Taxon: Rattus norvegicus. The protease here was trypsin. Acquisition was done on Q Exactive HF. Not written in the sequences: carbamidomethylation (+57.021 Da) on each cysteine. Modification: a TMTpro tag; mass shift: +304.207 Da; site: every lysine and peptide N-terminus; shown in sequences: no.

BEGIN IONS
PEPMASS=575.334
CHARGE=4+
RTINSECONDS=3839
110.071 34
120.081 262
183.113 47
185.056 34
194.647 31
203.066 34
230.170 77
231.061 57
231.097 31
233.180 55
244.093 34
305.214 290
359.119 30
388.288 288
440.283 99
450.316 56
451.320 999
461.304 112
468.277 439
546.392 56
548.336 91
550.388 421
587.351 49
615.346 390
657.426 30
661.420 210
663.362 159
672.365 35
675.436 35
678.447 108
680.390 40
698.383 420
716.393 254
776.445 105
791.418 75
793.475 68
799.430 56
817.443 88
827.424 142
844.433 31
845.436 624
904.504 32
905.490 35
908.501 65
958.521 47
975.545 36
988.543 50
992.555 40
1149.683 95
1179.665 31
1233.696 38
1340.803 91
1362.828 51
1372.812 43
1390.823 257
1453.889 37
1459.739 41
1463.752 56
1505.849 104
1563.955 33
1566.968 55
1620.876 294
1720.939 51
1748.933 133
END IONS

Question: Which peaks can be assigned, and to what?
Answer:
451.320 y1+
550.388 y2+
678.447 y3+
793.475 y4+
908.501 y5+
1340.803 y6+
1453.889 y7+
468.277 b1+
615.346 b2+
716.393 b3+
845.436 b4+
958.521 b5+
1390.823 b6+
1505.849 b7+
1620.876 b8+
1748.933 b9+
661.420 y3-NH3+
776.445 y4-NH3+
698.383 b3-H2O+
827.424 b4-H2O+
1372.812 b6-H2O+
440.283 a1+
587.351 a2+
817.443 a4+
1362.828 a6+
1720.939 a9+
203.066 DD-CO internal
231.061 DD internal
231.097 TE internal
244.093 DQ internal
359.119 DDQ internal
546.392 LK internal
548.336 KD internal
657.426 ELK-H2O internal
663.362 KDD internal
675.436 ELK internal
791.418 KDDQ internal
120.081 Imm-F
305.214 cleaved tag

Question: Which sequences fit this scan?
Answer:
1. YFTELKDDQVK | very high, 99%

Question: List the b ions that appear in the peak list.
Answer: b1, b2, b3, b4, b5, b6, b7, b8 and b9.

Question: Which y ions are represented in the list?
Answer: y1, y2, y3, y4, y5, y6 and y7.

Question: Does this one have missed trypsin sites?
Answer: n = 1; after K6.

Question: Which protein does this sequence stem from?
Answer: Hexokinase-1 (Hk1, P05708), residues 10 to 20.